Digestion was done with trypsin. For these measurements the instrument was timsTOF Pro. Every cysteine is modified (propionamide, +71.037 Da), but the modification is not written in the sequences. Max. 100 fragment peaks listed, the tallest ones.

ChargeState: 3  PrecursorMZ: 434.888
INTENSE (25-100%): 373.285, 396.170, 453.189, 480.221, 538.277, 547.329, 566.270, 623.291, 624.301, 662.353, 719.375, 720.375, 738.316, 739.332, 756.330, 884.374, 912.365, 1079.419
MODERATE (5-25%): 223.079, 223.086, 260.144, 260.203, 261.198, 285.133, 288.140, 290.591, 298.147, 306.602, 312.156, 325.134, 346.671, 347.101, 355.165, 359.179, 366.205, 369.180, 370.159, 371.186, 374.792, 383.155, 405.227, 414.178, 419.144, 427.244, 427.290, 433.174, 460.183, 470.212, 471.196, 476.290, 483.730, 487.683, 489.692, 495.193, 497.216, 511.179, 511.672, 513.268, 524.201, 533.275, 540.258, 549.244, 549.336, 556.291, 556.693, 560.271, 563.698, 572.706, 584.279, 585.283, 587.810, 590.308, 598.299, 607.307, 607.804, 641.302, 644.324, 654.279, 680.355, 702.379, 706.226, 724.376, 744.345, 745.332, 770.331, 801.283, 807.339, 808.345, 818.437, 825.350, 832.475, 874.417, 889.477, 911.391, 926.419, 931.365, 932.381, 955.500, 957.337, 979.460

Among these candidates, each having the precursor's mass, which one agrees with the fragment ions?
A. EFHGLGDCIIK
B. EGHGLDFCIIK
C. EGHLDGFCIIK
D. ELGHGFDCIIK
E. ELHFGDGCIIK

Best fit: A
Number of matched b and y ions: 11 for A, 3 for B, 3 for C, 5 for D and 5 for E.

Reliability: 99%
Fragment ions: 738.32 b7-H2O | 547.33 y4 | 566.27 b5-H2O | 912.37 b8-H2O | 453.19 b4-H2O | 662.35 y5 | 756.33 b7 | 396.17 b3-H2O | 719.38 y6 | 373.29 y3 | 623.29 b6-H2O | 641.30 b6 | 414.18 b3 | 471.20 b4 | 889.48 y8 | 556.29 a5 | 347.10 internal GDC | 460.18 internal LGDC | 584.28 b5 | 832.48 y7 | 312.16 b6-H2O++